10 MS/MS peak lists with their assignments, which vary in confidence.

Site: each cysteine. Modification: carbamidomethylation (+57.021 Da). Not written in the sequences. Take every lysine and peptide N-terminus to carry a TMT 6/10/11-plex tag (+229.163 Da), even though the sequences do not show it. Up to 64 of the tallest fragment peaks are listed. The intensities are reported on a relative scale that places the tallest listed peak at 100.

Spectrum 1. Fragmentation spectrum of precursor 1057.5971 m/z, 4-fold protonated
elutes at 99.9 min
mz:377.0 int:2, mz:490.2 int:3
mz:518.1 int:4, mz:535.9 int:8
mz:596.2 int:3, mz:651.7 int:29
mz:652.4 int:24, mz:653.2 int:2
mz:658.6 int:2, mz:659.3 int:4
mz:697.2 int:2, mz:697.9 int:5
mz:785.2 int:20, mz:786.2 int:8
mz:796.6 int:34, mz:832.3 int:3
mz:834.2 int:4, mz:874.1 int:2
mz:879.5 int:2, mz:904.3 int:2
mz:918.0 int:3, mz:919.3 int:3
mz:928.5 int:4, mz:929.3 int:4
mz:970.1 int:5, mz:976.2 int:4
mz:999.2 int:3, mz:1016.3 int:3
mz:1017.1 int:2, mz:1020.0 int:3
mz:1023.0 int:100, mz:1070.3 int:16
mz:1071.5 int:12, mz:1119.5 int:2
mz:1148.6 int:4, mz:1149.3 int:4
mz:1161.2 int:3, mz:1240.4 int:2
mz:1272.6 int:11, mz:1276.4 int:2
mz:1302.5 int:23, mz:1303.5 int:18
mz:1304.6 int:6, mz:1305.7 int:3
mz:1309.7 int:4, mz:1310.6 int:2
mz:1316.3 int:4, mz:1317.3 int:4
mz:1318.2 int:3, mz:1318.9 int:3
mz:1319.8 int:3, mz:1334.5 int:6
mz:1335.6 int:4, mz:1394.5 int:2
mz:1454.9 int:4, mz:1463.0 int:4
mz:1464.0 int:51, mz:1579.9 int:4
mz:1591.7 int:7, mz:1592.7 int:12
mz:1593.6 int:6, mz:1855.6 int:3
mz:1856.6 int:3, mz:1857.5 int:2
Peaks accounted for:
ion	m/z
y14++	796.6
b11++	651.7
b11	1302.5
b6	785.2
b11 13C	1303.5
y9	1070.3
y25++	1272.6
y9++	535.9
b6 13C	786.2
y14	1591.7
b26-H2O++	1309.7
Leading candidate: ASPATQPPPLLPPSTPGPDATVVGSAPTPLLPPSATAAVK (weak)

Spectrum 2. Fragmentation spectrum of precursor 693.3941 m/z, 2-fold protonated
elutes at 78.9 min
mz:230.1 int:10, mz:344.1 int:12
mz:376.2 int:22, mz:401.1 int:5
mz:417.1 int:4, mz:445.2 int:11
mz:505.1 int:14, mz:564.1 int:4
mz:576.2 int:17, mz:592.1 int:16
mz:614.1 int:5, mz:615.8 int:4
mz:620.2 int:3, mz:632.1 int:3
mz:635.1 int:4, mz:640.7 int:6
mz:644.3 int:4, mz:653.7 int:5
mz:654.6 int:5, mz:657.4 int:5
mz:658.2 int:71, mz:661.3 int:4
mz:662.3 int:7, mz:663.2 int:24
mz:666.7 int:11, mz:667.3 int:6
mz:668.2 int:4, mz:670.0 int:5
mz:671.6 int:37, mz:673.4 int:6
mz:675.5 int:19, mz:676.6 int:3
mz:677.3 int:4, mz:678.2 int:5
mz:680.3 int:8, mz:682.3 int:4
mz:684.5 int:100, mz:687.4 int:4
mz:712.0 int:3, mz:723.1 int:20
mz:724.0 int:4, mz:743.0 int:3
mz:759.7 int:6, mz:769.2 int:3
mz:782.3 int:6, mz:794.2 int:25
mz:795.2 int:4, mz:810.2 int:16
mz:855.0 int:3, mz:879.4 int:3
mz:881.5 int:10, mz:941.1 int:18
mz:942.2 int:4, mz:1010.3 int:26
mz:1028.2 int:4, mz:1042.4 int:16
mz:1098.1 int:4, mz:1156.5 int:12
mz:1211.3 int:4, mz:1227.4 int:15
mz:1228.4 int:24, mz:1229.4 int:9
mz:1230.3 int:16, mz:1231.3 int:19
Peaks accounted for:
ion	m/z
parent-H2O++	684.5
b7	1010.3
y5	794.2
b4	663.2
y1	376.2
y4	723.1
y6	941.1
y3	576.2
b3	592.1
y7	1042.4
b5	810.2
y2	505.1
b1	344.1
b2	445.2
b6	881.5
a5	782.3
a2	417.1
y6 13C	942.2
y4 13C	724.0
a3	564.1
y5 13C	795.2
Leading candidate: NTFAFAEK (very strong)

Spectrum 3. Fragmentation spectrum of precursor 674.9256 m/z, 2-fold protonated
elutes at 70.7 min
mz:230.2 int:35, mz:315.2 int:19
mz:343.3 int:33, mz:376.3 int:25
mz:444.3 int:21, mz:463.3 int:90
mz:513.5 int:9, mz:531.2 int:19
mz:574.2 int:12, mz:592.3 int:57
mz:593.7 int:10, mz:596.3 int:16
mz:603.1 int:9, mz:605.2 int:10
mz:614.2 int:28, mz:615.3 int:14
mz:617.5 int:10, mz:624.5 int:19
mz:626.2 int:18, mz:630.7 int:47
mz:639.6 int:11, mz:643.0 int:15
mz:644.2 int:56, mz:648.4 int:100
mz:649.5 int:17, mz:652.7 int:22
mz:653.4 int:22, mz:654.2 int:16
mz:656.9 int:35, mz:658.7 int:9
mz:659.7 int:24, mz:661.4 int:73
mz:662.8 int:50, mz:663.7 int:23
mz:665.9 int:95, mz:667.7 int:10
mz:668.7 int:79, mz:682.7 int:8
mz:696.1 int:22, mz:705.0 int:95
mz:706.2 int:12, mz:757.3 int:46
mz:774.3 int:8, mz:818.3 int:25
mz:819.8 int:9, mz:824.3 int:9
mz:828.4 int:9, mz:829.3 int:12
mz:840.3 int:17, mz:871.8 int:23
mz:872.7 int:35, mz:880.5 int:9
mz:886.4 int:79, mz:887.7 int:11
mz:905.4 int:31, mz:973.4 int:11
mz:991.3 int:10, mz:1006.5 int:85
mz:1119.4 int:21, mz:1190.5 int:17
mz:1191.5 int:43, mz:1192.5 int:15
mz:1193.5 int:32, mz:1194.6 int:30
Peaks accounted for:
ion	m/z
parent-H2O++	665.9
y2	463.3
y7	1006.5
b6	886.4
y3	592.3
b4	644.2
b5	757.3
b1	343.3
y6	905.4
y1	376.3
y5	818.3
b2	444.3
b3	531.2
a1	315.2
b4-H2O	626.2
y3-H2O	574.2
b7	973.4
Leading candidate: LTSLLESK (very strong)

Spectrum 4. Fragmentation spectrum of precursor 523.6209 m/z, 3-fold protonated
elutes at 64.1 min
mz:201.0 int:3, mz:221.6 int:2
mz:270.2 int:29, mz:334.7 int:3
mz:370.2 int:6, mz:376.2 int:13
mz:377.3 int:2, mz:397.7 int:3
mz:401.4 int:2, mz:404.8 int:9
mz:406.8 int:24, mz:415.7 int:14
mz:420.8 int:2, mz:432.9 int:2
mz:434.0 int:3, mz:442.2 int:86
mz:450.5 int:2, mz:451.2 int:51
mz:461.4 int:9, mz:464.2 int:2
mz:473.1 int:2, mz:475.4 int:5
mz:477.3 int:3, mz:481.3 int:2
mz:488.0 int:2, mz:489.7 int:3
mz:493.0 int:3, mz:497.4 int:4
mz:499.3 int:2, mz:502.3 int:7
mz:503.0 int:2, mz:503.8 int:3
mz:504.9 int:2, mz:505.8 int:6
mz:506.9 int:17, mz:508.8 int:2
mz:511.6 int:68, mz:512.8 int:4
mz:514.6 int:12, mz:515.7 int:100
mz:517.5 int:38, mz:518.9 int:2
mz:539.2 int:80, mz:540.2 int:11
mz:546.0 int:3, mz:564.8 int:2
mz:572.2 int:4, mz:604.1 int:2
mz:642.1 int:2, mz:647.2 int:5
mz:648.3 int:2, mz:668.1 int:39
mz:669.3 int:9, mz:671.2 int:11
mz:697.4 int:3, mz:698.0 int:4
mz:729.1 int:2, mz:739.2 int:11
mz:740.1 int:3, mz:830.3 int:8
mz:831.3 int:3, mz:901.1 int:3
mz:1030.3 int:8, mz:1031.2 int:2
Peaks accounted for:
ion	m/z
b8++	515.7
y4	442.2
y5	539.2
b7++	451.2
y6	668.1
parent-H2O+++	517.5
y5++	270.2
b6-H2O++	406.8
b8-H2O++	506.9
b6++	415.7
y5 13C	540.2
y7	739.2
y6 13C	669.3
b8	1030.3
b6	830.3
y7++	370.2
y6++	334.7
y7 13C	740.1
b6 13C	831.3
y9++	464.2
a3	499.3
b4	642.1
b8 13C	1031.2
Leading candidate: SPLDSTAEPPAVR (very strong)

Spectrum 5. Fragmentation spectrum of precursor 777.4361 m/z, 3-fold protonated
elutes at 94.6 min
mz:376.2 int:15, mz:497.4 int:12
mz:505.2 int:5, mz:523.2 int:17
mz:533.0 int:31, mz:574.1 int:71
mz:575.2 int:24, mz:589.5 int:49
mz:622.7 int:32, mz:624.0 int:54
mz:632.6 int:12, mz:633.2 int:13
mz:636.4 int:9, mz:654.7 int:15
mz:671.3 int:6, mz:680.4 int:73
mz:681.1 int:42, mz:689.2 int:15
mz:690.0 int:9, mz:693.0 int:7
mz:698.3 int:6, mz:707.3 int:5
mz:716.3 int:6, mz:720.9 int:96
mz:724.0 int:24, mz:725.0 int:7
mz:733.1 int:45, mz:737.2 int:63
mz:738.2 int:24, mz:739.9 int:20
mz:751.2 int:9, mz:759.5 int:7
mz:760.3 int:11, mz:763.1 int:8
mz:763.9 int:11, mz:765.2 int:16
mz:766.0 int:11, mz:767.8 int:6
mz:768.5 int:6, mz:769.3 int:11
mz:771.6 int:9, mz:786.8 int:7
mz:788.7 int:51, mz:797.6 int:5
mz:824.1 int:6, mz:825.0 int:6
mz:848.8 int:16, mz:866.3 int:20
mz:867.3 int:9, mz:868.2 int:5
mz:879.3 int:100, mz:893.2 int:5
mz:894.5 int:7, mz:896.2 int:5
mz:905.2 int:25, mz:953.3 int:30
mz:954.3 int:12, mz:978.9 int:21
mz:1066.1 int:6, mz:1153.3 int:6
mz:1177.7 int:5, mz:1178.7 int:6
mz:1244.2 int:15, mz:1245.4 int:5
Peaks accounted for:
ion	m/z
b15++	879.3
b12-H2O++ or b5-H2O	680.4
y6	574.1
y7	737.2
b11-H2O++	624.0
b10++	589.5
b13++	733.1
y9	953.3
b13-H2O++	724.0
y7 13C	738.2
y6 13C	575.2
y8	866.3
b12++	689.2
y9 13C	954.3
b8++	497.4
b11++	632.6
y8 13C	867.3
parent-H2O+++	771.6
y15-H2O++	759.5
b7	894.5
y11	1153.3
b5	698.3
y15++	768.5
b14++	797.6
b10	1177.7
Leading candidate: LGGQLPVVAISLSEYPSSGAR (strong)

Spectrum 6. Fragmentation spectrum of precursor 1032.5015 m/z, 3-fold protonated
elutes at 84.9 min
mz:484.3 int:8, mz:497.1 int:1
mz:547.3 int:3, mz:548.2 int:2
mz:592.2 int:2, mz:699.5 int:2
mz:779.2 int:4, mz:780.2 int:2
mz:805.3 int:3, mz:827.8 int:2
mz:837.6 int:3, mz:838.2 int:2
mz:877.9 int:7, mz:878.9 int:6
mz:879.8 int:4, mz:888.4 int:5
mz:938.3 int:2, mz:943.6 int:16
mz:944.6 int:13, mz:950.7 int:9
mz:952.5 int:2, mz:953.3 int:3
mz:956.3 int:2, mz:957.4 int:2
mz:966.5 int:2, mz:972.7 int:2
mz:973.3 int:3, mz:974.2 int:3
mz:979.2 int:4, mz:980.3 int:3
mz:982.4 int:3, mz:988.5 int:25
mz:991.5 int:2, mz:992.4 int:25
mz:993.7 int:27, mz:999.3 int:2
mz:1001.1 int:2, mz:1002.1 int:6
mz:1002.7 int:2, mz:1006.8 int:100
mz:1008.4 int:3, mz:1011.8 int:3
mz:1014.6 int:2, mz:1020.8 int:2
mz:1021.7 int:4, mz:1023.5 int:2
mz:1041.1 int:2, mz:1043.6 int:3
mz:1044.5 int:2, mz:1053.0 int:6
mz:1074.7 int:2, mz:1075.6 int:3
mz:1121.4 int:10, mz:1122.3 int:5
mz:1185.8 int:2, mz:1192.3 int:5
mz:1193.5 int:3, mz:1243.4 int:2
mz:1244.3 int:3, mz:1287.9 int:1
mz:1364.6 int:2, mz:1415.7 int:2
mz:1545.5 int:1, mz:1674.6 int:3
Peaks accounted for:
ion	m/z
y7	992.4
b17++	988.5
b16-H2O++	943.6
y8	1121.4
y8 13C	1122.3
y9	1192.3
b14++	837.6
b18-H2O++	1043.6
y9 13C	1193.5
b3	547.3
y16-H2O++	982.4
y16++	991.5
b16++	952.5
b12	1415.7
Leading candidate: GPYPALQASETAEETEAEPESSSEK (strong)

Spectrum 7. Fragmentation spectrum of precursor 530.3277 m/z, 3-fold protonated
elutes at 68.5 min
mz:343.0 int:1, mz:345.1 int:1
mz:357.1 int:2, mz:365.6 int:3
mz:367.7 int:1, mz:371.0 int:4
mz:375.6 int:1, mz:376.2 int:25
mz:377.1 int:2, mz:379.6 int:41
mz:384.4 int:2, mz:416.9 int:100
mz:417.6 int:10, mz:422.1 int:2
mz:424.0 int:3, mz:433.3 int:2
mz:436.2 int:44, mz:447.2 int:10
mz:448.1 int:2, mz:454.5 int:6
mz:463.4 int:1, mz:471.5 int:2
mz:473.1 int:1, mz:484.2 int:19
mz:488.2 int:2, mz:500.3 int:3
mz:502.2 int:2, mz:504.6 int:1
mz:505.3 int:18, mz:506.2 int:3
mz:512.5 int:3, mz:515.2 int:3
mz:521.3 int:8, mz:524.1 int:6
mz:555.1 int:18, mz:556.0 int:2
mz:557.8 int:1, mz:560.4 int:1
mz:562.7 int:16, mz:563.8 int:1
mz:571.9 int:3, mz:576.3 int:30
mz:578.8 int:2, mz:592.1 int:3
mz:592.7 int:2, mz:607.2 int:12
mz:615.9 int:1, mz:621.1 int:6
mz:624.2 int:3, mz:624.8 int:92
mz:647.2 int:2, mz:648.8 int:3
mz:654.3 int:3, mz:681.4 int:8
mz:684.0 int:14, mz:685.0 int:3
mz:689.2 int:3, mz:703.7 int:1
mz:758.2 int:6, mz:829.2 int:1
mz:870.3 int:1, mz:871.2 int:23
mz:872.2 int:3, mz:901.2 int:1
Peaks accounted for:
ion	m/z
b5++	379.6
y1	376.2
b9-H2O++	562.7
b10++	607.2
y2	447.2
b9++	571.9
y2 13C	448.1
y1 13C	377.1
Leading candidate: LTAENALSLAK (strong)

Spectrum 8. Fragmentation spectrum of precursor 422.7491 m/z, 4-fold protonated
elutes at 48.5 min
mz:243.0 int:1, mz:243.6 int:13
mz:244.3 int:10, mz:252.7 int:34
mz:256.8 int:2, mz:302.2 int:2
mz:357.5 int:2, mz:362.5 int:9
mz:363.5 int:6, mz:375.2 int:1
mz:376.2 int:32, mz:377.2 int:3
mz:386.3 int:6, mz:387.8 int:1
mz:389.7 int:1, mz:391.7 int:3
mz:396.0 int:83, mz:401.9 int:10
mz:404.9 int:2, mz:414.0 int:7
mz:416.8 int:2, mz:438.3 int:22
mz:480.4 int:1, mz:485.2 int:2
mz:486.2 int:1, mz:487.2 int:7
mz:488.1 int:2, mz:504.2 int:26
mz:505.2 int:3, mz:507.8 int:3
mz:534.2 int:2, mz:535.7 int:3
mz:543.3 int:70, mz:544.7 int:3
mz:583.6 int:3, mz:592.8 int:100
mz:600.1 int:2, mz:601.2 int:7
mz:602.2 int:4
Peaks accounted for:
ion	m/z
b9++	592.8
b8++	543.3
y2++	252.7
y1	376.2
y2	504.2
y8+++ or y5++	401.9
y2-NH3	487.2
y2 13C	505.2
b7++	507.8
y1 13C	377.2
b4	600.1
y2-NH3 13C	488.1
Leading candidate: ALADEREAVQK (very strong)

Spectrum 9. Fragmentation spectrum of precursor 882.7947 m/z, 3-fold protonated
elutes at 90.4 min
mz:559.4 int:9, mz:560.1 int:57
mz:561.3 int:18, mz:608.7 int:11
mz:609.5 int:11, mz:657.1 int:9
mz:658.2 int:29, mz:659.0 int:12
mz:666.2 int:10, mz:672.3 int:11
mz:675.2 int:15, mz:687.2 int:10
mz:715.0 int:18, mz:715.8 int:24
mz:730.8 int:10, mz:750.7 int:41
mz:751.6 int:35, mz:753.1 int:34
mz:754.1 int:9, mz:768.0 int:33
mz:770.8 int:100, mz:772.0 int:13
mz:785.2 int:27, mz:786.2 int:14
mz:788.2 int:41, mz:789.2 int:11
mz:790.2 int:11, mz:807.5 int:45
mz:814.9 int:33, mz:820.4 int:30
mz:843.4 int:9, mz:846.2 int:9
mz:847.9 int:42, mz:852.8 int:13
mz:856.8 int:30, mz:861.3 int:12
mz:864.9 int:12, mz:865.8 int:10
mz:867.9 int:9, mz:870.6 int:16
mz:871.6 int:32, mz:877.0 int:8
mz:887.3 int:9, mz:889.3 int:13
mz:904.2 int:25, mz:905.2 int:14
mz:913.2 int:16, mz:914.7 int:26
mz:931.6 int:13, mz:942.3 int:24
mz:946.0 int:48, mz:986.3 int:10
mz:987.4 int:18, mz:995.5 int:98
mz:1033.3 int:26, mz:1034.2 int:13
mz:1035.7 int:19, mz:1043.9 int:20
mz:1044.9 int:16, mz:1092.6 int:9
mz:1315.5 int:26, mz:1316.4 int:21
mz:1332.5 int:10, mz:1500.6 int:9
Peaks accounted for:
ion	m/z
y3	560.1
b14++	807.5
b13++	750.7
b15++	871.6
b10++ or y4-NH3	658.2
b5	785.2
y7	1033.3
b10	1315.5
y6	904.2
y12++	715.8
b10 13C	1316.4
b18++	1043.9
y3 13C	561.3
b6	913.2
y4	675.2
y6 13C	905.2
b5 13C	786.2
y16++	931.6
y7 13C	1034.2
b4	672.3
y5	790.2
b17++	986.3
b11++	687.2
y11++	666.2
b13	1500.6
Leading candidate: SELLIQMDGVGGALENDDPSK (very strong)

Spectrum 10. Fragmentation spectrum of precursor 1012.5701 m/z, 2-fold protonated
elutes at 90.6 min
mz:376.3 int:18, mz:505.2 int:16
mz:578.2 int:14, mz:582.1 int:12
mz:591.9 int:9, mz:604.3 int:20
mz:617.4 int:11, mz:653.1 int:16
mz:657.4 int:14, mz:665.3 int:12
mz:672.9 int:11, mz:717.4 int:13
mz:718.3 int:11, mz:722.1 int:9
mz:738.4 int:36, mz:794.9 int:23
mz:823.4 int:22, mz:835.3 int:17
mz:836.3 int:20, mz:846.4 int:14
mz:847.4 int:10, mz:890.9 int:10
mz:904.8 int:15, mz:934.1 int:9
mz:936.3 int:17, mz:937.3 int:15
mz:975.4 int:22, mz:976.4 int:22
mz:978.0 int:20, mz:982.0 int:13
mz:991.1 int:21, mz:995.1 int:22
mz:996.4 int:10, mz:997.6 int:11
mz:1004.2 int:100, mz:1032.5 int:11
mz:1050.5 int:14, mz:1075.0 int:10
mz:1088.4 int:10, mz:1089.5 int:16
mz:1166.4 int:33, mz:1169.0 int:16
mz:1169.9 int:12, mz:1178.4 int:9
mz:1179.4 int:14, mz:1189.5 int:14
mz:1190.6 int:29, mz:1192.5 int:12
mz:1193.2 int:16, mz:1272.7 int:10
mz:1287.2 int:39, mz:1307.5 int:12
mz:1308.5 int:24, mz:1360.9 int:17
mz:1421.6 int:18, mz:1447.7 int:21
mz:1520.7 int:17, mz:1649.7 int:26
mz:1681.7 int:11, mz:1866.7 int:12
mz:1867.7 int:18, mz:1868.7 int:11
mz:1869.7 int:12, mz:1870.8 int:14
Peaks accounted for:
ion	m/z
y6	975.4
y3	604.3
y1	376.3
b6	835.3
b7	936.3
y2	505.2
y5	846.4
y8	1189.5
b3	578.2
y4	717.4
b10	1307.5
b4	665.3
b8-NH3	1032.5
y7	1088.4
y5 13C	847.4
b9	1178.4
b5	722.1
Leading candidate: NSFSGLTIEEIVEK (very strong)

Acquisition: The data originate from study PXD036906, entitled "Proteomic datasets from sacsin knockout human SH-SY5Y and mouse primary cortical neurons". Source organism: Mus musculus. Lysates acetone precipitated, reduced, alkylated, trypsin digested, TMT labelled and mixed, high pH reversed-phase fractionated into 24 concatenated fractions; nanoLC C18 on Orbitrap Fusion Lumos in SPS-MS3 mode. Proteolysis was carried out with trypsin. Fragmentation was done with CID. Fragment masses are of low resolution, good to about 0.5 m/z.